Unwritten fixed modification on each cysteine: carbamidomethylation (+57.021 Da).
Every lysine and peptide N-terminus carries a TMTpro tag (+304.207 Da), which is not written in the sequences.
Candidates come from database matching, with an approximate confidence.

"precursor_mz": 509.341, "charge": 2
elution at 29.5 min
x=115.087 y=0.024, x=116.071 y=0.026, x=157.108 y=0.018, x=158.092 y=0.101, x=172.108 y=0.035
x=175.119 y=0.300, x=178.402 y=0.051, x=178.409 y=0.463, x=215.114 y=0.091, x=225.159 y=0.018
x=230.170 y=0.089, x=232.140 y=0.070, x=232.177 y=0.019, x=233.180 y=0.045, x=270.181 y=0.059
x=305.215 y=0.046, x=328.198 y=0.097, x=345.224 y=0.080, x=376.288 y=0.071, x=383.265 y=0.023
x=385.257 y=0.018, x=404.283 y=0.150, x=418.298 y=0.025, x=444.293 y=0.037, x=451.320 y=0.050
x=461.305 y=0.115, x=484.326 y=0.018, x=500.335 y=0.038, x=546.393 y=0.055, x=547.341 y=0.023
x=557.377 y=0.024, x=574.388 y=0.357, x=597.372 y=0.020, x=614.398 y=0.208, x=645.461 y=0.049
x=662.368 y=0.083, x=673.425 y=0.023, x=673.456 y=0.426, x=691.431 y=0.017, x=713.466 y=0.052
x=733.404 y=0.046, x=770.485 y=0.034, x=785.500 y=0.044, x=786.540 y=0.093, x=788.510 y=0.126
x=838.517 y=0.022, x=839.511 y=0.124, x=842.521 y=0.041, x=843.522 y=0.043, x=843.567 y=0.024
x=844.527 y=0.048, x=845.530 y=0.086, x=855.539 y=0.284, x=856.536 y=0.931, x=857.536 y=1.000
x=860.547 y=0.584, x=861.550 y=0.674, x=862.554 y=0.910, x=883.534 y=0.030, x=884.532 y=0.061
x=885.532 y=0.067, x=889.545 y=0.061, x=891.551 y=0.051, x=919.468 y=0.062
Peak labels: {"y1": 175.119, "y2": 232.140, "y3": 345.224, "y4": 444.293, "y5": 557.377, "y6": 614.398, "b1": 404.283, "b2": 461.305, "b3": 574.388, "b4": 673.456, "b5": 786.540, "b6": 843.567, "y1-H2O": 157.108, "y1-NH3": 158.092, "y2-NH3": 215.114, "y3-NH3": 328.198, "y6-NH3": 597.372, "a1": 376.288, "a3": 546.393, "a4": 645.461, "precursor-H2O++": 500.335, "internal GLV": 270.181, "internal GLVI": 383.265, "intact tag": 305.215}
Peptide call: VGLVIGR
Assignment confidence: tentative, 50%
Not ruled out: VGIVIGR (tentative, 50%)
These differ only by I and L, which have the same mass.
Neutral mass: 1016.667 Da

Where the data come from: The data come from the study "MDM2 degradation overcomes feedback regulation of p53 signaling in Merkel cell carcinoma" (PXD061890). Organism(s): Homo sapiens. enzyme=trypsin. Acquisition details: instrument Orbitrap Fusion Lumos, fragmentation HCD.